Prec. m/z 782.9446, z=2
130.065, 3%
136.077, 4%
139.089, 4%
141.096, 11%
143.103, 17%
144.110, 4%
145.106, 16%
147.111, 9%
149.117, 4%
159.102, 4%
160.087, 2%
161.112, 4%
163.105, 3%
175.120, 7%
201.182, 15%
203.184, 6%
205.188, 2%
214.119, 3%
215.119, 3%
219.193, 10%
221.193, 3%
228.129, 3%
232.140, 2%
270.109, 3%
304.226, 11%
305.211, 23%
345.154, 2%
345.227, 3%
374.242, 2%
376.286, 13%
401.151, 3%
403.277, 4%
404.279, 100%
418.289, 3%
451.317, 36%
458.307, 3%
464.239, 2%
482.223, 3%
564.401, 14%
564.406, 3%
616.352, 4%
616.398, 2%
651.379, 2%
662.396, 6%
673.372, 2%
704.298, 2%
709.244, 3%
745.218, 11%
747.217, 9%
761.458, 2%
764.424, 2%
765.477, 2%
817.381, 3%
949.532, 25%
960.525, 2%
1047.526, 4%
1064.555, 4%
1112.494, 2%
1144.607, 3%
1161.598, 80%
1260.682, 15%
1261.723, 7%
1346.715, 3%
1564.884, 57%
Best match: (+304.21)-VPDGMVGFIIGR (0.99)
Modifications: an iTRAQ 8-plex tag on the N-terminus
Formula: C64[13C]7H117N18[15N]O18S
Monoisotopic mass: 1563.8750 Da
Share of listed intensity explained: 56%
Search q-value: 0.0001
From protein: Far upstream element-binding protein 1 (FUBP1, Q96AE4)
Residues: 107-118
Order not shown by the fragments: none
Peak identities: y1 (175.12), y2 (232.14), internal-PDG (270.11), tag ion (305.21), y3 (345.23), internal-FII (374.24), a1 (376.29), internal-PDGM (401.15), b1 (404.28), y4 (458.31), b3 (616.35), y6 (662.40), b4 (673.37), y7 (761.46), y9 (949.53), b7 (960.53), y10-NH3 (1047.53), y10 (1064.56), y11 (1161.60), parent (1564.88)

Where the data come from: Material from Homo sapiens was analysed. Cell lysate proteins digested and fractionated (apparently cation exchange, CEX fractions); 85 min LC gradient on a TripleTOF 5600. Recorded for this sample: strain: Calu-3; material: cells. The proteins had been digested by trypsin. These spectra were measured on TripleTOF 5600.